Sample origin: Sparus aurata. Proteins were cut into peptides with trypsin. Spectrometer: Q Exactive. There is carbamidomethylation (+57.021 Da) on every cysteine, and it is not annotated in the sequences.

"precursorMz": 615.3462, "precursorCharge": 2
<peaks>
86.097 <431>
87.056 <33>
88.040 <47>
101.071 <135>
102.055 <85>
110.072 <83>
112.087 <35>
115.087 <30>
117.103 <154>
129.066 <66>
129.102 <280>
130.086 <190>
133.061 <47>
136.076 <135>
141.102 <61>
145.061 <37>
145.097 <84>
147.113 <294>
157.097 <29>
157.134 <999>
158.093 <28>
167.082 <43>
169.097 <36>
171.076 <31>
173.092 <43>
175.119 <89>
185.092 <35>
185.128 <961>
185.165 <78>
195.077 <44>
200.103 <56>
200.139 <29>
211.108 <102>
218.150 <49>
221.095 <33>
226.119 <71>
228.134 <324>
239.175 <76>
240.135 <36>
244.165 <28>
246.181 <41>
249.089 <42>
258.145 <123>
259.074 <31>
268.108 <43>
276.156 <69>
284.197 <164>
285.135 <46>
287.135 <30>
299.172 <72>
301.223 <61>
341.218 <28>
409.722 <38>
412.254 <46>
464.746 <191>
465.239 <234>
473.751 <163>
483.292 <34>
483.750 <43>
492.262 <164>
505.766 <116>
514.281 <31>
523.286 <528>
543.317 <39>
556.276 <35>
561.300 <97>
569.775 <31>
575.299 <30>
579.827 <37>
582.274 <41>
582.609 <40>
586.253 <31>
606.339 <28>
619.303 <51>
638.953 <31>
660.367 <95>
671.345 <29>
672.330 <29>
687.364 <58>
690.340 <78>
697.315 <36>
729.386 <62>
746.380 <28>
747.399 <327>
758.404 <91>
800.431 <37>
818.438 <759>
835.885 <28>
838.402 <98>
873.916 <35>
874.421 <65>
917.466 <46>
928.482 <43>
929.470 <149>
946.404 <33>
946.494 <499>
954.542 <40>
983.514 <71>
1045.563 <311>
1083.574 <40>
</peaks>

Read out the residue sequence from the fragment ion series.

Neutral precursor mass: 1228.678 Da, from m/z 615.3462 at charge 2+.

y-ion series, C-terminus onward, starting at 19.018 (water plus a proton):
y1 147.113: +128.095 = K
y2 276.156: +129.043 = E
y4 561.300: +285.144 = a gap that may be E + R, or V + W (this step gives no order)
y5 660.367: +99.067 = V
y6 747.399: +87.032 = S
y7 818.438: +71.039 = A
y8 946.494: +128.056 = Q
y9 1045.563: +99.069 = V
Mass difference, last y ion to MH+: 184.12 = a gap that may be A + L/I (this step gives no order)

b-ion series, N-terminus onward, starting at 1.007 (a proton):
b2 185.128: +184.121 = a gap that may be A + L/I (this step gives no order)
b3 284.197: +99.069 = V
b4 412.254: +128.057 = Q
b5 483.292: +71.038 = A
b ion 954.542: +471.250 = a stretch of undetermined residues
b ion 1083.574: +129.032 = E
MH+ less water exceeds the last b ion by 128.10, corresponding to K

Partial sequence: [184.121 Da]VQASV[285.144 Da]EK.

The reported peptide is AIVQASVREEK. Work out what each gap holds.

The gap of 184.121 is AI, calculated 184.121.
The gap of 285.144 is RE, calculated 285.144.
Total: 1228.678 Da calculated, 1228.678 Da from the precursor.

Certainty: 0.99
Fragment assignments:
m/z 147.113: y(1)
m/z 276.156: y(2)
m/z 561.300: y(4)
m/z 660.367: y(5)
m/z 747.399: y(6)
m/z 818.438: y(7)
m/z 409.722: y(7)(2+)
m/z 946.494: y(8)
m/z 473.751: y(8)(2+)
m/z 1045.563: y(9)
m/z 523.286: y(9)(2+)
m/z 579.827: y(10)(2+)
m/z 185.128: b(2)
m/z 284.197: b(3)
m/z 412.254: b(4)
m/z 483.292: b(5)
m/z 954.542: b(9)
m/z 1083.574: b(10)
m/z 129.102: y(1)-H2O
m/z 130.086: y(1)-NH3
m/z 258.145: y(2)-H2O
m/z 729.386: y(6)-H2O
m/z 800.431: y(7)-H2O
m/z 928.482: y(8)-H2O
m/z 929.470: y(8)-NH3
m/z 464.746: y(8)-H2O(2+)
m/z 465.239: y(8)-NH3(2+)
m/z 514.281: y(9)-H2O(2+)
m/z 157.134: a(2)
m/z 606.339: precursor-H2O(2+)
m/z 200.103: QA internal
m/z 200.139: VQ-CO internal
m/z 228.134: VQ internal
m/z 287.135: QAS internal
m/z 299.172: VQA internal
m/z 341.218: IVQ internal
m/z 86.097: imm(L/I)
m/z 101.071: imm(Q)
m/z 102.055: imm(E)
m/z 112.087: imm(R-NH3)